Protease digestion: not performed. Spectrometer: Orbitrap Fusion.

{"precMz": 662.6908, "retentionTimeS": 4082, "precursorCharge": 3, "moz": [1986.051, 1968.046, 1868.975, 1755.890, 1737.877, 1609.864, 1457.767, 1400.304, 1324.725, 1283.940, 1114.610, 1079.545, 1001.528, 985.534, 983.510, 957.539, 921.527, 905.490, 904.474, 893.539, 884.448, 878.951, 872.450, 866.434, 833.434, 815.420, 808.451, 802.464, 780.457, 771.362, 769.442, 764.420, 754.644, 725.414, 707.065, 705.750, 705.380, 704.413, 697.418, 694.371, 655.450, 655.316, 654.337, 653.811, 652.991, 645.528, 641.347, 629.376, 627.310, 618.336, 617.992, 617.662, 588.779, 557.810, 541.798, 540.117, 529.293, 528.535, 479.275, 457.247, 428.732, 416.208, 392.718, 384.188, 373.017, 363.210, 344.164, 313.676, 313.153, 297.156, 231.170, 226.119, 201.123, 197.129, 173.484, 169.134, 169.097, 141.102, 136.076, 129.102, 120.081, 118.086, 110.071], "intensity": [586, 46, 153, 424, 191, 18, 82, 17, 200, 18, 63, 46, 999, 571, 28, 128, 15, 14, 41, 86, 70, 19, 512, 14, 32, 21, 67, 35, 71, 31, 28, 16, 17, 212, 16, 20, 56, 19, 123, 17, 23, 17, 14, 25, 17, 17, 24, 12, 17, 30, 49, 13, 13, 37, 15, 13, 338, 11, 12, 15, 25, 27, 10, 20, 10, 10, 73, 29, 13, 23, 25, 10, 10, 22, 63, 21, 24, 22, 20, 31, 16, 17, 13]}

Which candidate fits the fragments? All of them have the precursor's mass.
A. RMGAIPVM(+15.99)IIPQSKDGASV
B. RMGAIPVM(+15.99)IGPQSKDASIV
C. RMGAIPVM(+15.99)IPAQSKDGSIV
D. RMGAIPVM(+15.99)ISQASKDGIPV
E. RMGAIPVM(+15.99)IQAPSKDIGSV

C: RMGAIPVM(+15.99)IPAQSKDGSIV.

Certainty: high, 99%
Assignments: 118.086 (y1) | 141.102 (int PA-CO) | 169.097 (int PA) | 169.134 (int PV-CO) | 197.129 (int PV) | 201.123 (int SI) | 231.170 (y2) | 297.156 (int PAQ) | 313.676 (b6++) | 344.164 (int PVM(+15.99)) | 363.210 (b7++) | 384.188 (int PAQS) | 416.208 (b4) | 457.247 (int IPVM(+15.99)) | 529.293 (b5) | 541.798 (b10++) | 557.810 (y11++) | 627.310 (int PAQSKD) | 641.347 (b12++) | 697.418 (a7) | 705.380 (y7) | 725.414 (b7) | 808.451 (b8-CH4SO) | 815.420 (y8-H2O) | 833.434 (y8) | 872.450 (b8) | 904.474 (y9) | 957.539 (a9) | 983.510 (y10-H2O) | 985.534 (b9) | 1001.528 (y10) | 1114.610 (y11) | 1457.767 (y14) | 1737.877 (b17-H2O) | 1755.890 (b17) | 1868.975 (b18) | 1986.051 (parent)